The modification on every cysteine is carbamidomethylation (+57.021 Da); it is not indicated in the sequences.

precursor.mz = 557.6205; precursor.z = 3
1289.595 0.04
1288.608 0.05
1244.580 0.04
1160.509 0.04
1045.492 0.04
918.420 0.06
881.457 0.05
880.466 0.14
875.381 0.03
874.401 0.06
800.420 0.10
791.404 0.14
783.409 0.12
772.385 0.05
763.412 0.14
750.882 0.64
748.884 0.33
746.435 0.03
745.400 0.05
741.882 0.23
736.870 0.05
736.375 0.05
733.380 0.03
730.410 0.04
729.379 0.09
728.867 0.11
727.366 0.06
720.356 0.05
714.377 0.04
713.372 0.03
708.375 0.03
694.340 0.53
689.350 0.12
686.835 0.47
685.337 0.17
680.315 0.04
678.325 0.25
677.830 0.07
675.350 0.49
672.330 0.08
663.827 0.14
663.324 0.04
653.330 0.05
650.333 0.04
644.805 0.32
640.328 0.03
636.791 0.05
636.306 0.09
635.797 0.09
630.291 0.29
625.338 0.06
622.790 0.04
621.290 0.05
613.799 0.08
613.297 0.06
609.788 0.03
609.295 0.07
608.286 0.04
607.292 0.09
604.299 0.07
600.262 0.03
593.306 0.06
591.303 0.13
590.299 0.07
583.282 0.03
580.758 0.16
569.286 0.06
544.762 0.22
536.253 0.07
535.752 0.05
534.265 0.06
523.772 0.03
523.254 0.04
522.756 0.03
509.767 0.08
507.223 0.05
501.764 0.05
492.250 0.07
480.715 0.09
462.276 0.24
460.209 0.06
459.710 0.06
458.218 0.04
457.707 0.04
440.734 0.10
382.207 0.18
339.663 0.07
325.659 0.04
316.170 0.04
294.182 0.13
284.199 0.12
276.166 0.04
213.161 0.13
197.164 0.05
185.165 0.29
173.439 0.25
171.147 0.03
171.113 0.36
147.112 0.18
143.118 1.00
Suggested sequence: not identified

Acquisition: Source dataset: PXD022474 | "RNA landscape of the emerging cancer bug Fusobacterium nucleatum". Origin (species): Fusobacterium nucleatum subsp. nucleatum ATCC 23726. Recorded for this sample: strain: ATCC 23726. The digesting enzyme was trypsin. Precursors were fragmented using HCD; instrument: Orbitrap Fusion.